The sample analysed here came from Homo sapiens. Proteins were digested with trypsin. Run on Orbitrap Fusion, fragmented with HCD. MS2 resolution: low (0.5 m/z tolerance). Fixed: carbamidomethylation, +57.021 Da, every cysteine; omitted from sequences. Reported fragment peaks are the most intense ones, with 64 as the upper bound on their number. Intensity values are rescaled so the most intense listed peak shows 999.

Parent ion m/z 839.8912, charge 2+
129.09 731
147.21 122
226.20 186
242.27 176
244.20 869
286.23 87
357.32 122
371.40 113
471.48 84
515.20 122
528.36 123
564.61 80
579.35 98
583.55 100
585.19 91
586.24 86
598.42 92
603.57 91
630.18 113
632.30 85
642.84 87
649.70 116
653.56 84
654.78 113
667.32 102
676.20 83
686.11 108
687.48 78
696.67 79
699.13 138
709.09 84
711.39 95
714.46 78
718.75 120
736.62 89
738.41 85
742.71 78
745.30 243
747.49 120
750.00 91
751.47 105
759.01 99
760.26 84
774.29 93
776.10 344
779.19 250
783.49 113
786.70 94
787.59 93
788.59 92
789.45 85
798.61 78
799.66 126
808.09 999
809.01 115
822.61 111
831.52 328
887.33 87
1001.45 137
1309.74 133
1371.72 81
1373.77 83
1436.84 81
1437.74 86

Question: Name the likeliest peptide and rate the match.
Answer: {"LKENENM[Oxidation]M[Oxidation]EGNLPK": "high"}

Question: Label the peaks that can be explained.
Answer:
- y1-H2O, 129.09
- y1, 147.21
- y2-H2O, 226.20
- b2, 242.27
- y2, 244.20
- y3, 357.32
- b3, 371.40
- y4, 471.48
- y5, 528.36
- y11++, 654.78
- b6-NH3, 711.39
- y13++, 783.49
- y12, 1437.74

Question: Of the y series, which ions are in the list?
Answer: y1, y2, y3, y4, y5, y11, y12 and y13.

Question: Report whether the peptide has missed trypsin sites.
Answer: Yes, 1: after K2.

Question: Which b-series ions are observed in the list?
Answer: b2 and b3.

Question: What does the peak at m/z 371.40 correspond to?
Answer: m/z 371.40 is identified as b3, representing the first 3 residues (LKE), charge 1+.